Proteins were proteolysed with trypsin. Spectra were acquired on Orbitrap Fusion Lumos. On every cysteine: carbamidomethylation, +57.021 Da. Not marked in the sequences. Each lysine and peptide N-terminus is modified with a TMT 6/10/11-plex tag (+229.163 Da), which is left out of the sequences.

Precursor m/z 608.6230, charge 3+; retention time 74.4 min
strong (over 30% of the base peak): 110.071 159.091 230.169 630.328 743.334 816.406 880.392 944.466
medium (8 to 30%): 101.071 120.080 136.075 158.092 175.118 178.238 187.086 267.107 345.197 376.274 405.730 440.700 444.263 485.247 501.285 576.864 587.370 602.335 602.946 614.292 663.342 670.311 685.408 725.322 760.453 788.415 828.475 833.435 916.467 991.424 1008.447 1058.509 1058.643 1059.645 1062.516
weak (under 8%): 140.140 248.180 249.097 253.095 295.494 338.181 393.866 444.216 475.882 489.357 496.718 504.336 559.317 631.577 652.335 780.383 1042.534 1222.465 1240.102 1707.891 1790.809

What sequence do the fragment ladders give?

Precursor (3+) at m/z 608.6230: neutral mass 1822.847 Da.

With water plus a proton (19.018) as the starting point, the y ladder from the C-terminus reads:
y1 175.118: +156.100 = R
y2 338.181: +163.063 = Y
y3 485.247: +147.066 = F
y4 614.292: +129.045 = E
y5 743.334: +129.042 = E
y6 880.392: +137.058 = H
y7 1008.447: +128.055 = Q
From the final y ion to the whole peptide (MH+): 815.41 = a gap that this step does not resolve

b series from the N-terminal end, starting value H+ (1.007):
b1 345.197: +344.190 = D with the terminal +229.16
b2 444.263: +99.066 = V
b3 501.285: +57.022 = G
b4 630.328: +129.043 = E
b5 816.406: +186.078 = W
b6 944.466: +128.060 = Q

Record: peptide DVGEWQHEEFYR, matched; mass 1822.848 Da, calculated.

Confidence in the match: 0.99
Explained peaks: 630.328 is b4, 880.392 is y6, 159.091 is W immonium, 743.334 is y5, 110.071 is H immonium, 944.466 is b6, 816.406 is b5, 230.169 is intact tag, 614.292 is y4, 175.118 is y1, 602.335 is a4, 136.075 is Y immonium, 602.946 is p-NH3^3, 440.700 is y6^2, 345.197 is b1, 485.247 is y3, 788.415 is a5, 1008.447 is y7, 501.285 is b3, 267.107 is internal-HE, 444.263 is b2, 120.080 is F immonium, 101.071 is Q immonium, 670.311 is b9^2, 991.424 is y7-NH3, 725.322 is y5-H2O, 916.467 is a6, 158.092 is y1-NH3, 249.097 is internal-HE-H2O, 338.181 is y2